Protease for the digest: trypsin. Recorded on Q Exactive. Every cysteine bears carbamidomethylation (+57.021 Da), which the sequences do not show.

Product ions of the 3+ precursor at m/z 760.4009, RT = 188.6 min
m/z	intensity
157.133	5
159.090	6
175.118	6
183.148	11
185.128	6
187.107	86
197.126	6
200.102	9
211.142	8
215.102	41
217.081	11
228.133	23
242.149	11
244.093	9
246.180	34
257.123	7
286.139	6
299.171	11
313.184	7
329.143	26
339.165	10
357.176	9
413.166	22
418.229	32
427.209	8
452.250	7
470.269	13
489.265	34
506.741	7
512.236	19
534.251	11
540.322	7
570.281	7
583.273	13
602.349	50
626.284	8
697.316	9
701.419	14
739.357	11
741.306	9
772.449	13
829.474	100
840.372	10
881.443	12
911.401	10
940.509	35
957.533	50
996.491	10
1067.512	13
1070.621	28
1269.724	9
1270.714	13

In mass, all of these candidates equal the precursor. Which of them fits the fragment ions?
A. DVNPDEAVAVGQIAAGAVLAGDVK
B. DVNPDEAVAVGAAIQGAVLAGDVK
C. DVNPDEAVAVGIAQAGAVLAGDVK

DVNPDEAVAVGAAIQGAVLAGDVK, labeled B.

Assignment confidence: confident, 99%
Assignments: 157.133 is internal-AI-CO, 185.128 is internal-AI, 187.107 is a_2, 200.102 is internal-GAA, 215.102 is b_2, 228.133 is internal-AVG, 242.149 is internal-IQ, 244.093 is internal-AGD, 246.180 is y_2, 257.123 is internal-QGA, 299.171 is internal-IQG, 313.184 is internal-AIQ, 329.143 is b_3, 357.176 is internal-LAGD, 413.166 is internal-PDEA, 418.229 is y_4, 470.269 is y_10-H2O²⁺, 489.265 is y_5, 512.236 is internal-PDEAV, 583.273 is internal-PDEAVA, 602.349 is y_6, 701.419 is y_7, 741.306 is b_7, 772.449 is y_8, 829.474 is y_9, 840.372 is b_8, 911.401 is b_9, 940.509 is y_10-NH3, 957.533 is y_10, 1067.512 is b_11, 1070.621 is y_11, 1269.724 is y_14